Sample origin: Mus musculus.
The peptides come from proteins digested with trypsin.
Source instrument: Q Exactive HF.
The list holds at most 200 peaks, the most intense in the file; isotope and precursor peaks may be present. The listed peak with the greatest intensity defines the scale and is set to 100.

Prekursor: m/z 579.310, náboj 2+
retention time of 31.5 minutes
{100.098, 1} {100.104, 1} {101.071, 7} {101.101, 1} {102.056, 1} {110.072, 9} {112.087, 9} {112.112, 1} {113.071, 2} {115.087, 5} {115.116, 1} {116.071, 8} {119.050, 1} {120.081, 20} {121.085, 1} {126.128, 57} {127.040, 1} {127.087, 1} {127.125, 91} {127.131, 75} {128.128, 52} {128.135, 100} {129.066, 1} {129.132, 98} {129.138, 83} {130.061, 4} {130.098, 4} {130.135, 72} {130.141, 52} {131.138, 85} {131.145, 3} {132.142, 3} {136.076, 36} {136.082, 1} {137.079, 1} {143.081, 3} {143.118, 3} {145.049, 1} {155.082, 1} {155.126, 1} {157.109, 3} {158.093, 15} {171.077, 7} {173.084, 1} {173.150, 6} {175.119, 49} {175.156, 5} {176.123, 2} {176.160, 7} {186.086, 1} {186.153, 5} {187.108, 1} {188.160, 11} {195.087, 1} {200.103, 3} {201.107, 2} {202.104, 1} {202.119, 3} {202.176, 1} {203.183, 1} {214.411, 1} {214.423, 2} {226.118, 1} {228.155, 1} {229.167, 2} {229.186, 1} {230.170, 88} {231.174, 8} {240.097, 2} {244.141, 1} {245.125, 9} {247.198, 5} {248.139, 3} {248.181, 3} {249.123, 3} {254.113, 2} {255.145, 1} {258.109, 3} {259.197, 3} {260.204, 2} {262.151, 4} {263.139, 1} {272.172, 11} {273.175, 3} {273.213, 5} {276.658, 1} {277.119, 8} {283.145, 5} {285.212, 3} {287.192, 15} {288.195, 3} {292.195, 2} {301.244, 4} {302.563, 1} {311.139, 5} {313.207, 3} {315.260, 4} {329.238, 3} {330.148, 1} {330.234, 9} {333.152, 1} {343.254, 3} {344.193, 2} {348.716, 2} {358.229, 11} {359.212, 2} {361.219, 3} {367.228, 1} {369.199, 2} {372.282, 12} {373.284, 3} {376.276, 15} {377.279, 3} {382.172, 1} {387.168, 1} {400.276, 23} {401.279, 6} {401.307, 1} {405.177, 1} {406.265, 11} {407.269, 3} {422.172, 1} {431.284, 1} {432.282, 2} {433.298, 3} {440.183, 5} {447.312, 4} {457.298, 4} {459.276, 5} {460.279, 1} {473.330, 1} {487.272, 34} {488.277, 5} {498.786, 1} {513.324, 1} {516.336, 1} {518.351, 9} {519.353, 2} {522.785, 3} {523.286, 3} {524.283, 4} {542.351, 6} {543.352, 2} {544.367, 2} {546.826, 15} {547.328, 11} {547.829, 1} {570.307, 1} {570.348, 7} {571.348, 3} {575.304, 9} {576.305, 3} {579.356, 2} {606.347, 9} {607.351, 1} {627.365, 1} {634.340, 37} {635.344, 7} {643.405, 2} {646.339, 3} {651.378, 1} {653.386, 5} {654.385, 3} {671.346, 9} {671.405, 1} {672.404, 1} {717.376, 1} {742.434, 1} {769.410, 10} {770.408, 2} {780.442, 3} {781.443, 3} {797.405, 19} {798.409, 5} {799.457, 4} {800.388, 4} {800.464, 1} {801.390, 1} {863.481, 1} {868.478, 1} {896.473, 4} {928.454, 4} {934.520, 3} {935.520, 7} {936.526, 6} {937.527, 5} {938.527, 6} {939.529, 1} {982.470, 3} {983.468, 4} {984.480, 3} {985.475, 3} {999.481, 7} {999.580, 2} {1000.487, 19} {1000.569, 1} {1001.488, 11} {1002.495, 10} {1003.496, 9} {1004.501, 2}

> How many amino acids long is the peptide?
7 residues long.

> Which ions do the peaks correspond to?
175.119: y1 +R; 262.151: y2 +S; 361.219: y3 +V; 524.283: y4 +Y; 671.346: y5 +F; 800.388: y6 +E; 358.229: b1 +(tmt)-Q; 487.272: b2 +E; 634.340: b3 +F; 797.405: b4 +Y; 896.473: b5 +V; 157.109: y1-H2O; 158.093: y1-NH3; 244.141: y2-H2O; 245.125: y2-NH3; 344.193: y3-NH3; 330.234: a1; 459.276: a2; 606.347: a3; 769.410: a4; 868.478: a5; 570.307: precursor-H2O^2; 422.172: int. EFY-H2O; 440.183: int. EFY; 101.071: imm. Q; 102.056: imm. E; 112.087: imm. R-NH3; 120.081: imm. F; 136.076: imm. Y; 230.170: whole tag; 126.128: reporter ion; 127.125: reporter ion; 127.131: reporter ion; 128.128: reporter ion; 128.135: reporter ion; 129.132: reporter ion; 129.138: reporter ion; 130.135: reporter ion; 130.141: reporter ion; 131.138: reporter ion; 131.145: reporter ion; 121.085: imm. F isotope; 132.142: reporter ion isotope; 137.079: imm. Y isotope; 176.123: y1 isotope; 231.174: whole tag isotope; 460.279: a2 isotope; 488.277: b2 isotope; 607.351: a3 isotope; 635.344: b3 isotope; 770.408: a4 isotope; 798.409: b4 isotope; 801.390: y6 isotope

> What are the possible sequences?
  (tmt)-QEFYVSR - probable

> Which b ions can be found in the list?
b1, b2, b3, b4 and b5.

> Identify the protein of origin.
Collagen alpha-1(XII) chain (Col12a1, Q60847), residues 1428 to 1434.

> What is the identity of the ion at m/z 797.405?
Peak at m/z 797.405, assigned b4: the first 4 residues (QEFY), charge 1+.

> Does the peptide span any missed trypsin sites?
There are none.